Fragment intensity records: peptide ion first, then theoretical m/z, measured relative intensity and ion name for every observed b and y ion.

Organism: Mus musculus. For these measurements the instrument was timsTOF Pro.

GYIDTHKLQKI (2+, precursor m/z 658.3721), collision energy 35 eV
334.176; 56 "b3"
388.255; 75 "y3"
449.203; 66 "b4"
501.340; 93 "y4"
629.434; 37 "y5"
766.493; 32 "y6"
815.405; 100 "b7"
867.541; 18 "y7"
928.489; 21 "b8"
982.568; 9 "y8"
1056.547; 20 "b9"
1095.652; 38 "y9"

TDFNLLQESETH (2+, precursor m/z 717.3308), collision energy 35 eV
473.199; 100 "y4"
478.193; 92 "b4"
591.277; 97 "b5"
602.242; 28 "y5"
704.361; 72 "b6"
730.300; 97 "y6"
832.420; 64 "b7"
843.384; 79 "y7"
956.468; 45 "y8"
1048.495; 72 "b9"
1070.511; 59 "y9"

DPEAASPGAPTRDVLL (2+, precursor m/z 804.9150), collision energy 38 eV
342.130; 65 "b3"
413.167; 52 "b4"
459.281; 55 "y4"
484.204; 100 "b5"
571.236; 90 "b6"
668.289; 62 "b7"
725.310; 31 "b8"
796.347; 50 "b9"
813.483; 61 "y7"
941.541; 35 "y9"
1038.594; 61 "y10"

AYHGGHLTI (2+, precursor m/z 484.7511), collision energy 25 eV
372.167; 75 "b3"
429.188; 44 "b4"
483.293; 57 "y4"
486.210; 70 "b5"
540.314; 21 "y5"
597.336; 49 "y6"
623.268; 100 "b6"
734.394; 69 "y7"
736.353; 47 "b7"
837.400; 39 "b8"

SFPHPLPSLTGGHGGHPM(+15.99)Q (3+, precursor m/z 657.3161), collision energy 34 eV
332.160; 64 "b3"
390.166; 52 "y7 2+"
391.165; 91 "y3"
418.677; 64 "y8 2+"
447.188; 35 "y9 2+"
469.219; 78 "b4"
488.766; 76 "b9 2+"
497.712; 34 "y10 2+"
528.224; 45 "y4"
566.272; 40 "b5"
642.266; 89 "y6"
646.296; 100 "y13 2+"
664.841; 44 "b13 2+"
679.356; 34 "b6"
693.352; 27 "b14 2+"
702.838; 65 "y14 2+"
721.862; 32 "b15 2+"
751.364; 93 "y15 2+"
776.409; 37 "b7"
779.325; 68 "y7"
790.392; 41 "b16 2+"
819.894; 49 "y16 2+"
836.347; 17 "y8"
838.918; 58 "b17 2+"
863.441; 40 "b8"
868.420; 42 "y17 2+"
893.368; 52 "y9"
976.525; 19 "b9"
994.416; 45 "y10"

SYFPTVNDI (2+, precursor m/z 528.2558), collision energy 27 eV
361.172; 58 "y3"
398.171; 92 "b3"
460.240; 73 "y4"
495.224; 88 "b4"
561.288; 48 "y5"
596.271; 34 "b5"
658.341; 52 "y6"
695.340; 47 "b6"
805.409; 100 "y7"
809.383; 42 "b7"
924.410; 19 "b8"

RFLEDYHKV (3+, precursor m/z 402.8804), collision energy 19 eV
331.169; 79 "y5 2+"
383.240; 89 "y3"
395.690; 57 "y6 2+"
417.261; 29 "b3"
452.232; 57 "y7 2+"
481.230; 56 "b7 2+"
545.277; 16 "b8 2+"
546.303; 38 "y4"
661.330; 100 "y5"
790.373; 45 "y6"
824.394; 50 "b6"

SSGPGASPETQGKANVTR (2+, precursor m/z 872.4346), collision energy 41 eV
457.204; 68 "b6"
544.236; 32 "b7"
560.315; 72 "y5"
641.289; 57 "b8"
688.410; 28 "y6"
770.332; 55 "b9"
871.379; 100 "b10"
873.490; 50 "y8"
974.538; 62 "y9"
999.438; 45 "b11"

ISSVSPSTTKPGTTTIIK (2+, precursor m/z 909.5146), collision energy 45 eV
474.256; 90 "b5"
474.329; 100 "y4"
571.309; 54 "b6"
575.376; 52 "y5"
676.424; 80 "y6"
759.388; 20 "b8"
830.498; 60 "y8"
958.593; 18 "y9"
988.531; 76 "b10"
1059.641; 64 "y10"

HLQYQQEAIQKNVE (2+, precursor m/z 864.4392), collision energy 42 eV
361.172; 87 "y3"
379.209; 77 "b3"
489.267; 100 "y4"
670.331; 56 "b5"
730.409; 85 "y6"
801.446; 15 "y7"
927.432; 81 "b7"
998.469; 69 "b8"